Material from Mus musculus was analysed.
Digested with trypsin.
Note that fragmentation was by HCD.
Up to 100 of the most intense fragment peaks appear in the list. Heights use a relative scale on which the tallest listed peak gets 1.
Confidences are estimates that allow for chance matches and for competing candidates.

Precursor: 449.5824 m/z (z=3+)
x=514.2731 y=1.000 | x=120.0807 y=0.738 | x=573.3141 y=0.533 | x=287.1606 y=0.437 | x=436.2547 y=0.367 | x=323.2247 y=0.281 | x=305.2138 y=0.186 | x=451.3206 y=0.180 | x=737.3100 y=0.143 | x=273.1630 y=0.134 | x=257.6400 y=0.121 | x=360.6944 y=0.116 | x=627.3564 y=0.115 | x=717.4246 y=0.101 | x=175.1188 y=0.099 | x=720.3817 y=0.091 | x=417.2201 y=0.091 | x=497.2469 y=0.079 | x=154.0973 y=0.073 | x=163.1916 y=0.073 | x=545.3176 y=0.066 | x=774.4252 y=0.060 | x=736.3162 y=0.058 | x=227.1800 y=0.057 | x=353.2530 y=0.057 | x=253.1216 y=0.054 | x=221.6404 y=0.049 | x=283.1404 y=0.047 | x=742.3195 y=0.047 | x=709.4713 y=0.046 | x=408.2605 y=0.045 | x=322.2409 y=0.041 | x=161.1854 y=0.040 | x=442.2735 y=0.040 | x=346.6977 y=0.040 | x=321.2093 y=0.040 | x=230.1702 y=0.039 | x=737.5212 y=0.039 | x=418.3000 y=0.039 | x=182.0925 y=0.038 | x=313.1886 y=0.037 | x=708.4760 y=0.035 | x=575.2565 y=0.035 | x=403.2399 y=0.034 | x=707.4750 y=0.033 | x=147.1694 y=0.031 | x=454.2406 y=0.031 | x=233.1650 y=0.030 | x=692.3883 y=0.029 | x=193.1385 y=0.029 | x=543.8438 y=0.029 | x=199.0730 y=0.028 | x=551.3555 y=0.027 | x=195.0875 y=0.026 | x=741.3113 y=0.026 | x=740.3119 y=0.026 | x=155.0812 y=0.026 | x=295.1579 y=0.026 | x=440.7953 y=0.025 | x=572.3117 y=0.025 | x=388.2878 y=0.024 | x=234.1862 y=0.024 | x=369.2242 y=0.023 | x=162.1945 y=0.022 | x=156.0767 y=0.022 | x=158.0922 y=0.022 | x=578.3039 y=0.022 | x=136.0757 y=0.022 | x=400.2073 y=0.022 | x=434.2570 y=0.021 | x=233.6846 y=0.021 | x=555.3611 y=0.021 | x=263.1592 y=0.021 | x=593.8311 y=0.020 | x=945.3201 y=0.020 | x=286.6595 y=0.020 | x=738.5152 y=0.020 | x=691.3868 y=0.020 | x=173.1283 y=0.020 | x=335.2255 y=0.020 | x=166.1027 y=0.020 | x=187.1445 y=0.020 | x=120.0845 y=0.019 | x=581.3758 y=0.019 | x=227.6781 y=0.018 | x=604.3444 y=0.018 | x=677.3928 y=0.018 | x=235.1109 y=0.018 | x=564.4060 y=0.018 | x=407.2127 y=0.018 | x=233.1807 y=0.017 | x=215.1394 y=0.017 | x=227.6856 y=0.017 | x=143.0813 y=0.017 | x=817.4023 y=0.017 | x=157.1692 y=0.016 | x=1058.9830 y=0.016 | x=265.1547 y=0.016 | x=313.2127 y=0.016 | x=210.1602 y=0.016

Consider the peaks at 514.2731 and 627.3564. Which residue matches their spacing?
The gap comes to 113.0833. The residue that fits is leucine or isoleucine (L/I), residue mass 113.0841.

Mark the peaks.
514.27 y5; 120.08 imm(F); 573.31 b2; 287.16 b2^2+; 436.25 b1; 305.21 cleaved tag; 257.64 y5^2+; 360.69 b3^2+; 627.36 y6; 175.12 y1; 720.38 b3; 417.22 y4; 497.25 y5-NH3; 545.32 a2; 774.43 y7; 283.14 PGQ internal; 408.26 a1; 692.39 a3; 155.08 PG internal; 158.09 y1-NH3; 578.30 b8-NH3^2+

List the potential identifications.
(+304.21)-MHFLPGQGR - 99%

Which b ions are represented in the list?
b1, b2 and b3.